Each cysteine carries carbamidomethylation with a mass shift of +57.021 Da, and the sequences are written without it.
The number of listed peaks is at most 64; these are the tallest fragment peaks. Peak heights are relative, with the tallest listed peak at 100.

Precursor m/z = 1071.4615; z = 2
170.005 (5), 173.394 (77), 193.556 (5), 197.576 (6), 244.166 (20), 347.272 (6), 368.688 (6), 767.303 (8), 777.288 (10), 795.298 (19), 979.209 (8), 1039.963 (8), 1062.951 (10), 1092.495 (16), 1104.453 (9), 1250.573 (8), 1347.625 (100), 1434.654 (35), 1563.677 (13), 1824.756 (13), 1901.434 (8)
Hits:
- GIM[Oxidation]TCESPGTSATECGSGVPK, probable
Mods: oxidation on M3
Mass error: +0.4 ppm
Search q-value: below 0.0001
Neutral mass: 2140.908 Da
Termini: one end was not made by the enzyme
Matched peaks: 1347.63 (y14) | 1434.65 (y15) | 244.17 (y2) | 795.30 (b7) | 1092.50 (y11) | 1563.68 (y16) | 1824.76 (y18) | 777.29 (b7-H2O) | 1062.95 (parent-NH3++) | 1250.57 (y13) | 767.30 (a7)

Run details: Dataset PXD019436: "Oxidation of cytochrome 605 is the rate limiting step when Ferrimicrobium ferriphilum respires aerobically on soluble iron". The sample was prepared from Ferrimicrobium acidiphilum DSM 19497. Sample details: run type: fraction series; strain: DSM 19497; material: cells; fraction: basic reverse phase fraction 05. enzyme=trypsin. Fragment spectra were generated by HCD and measured on Orbitrap Fusion.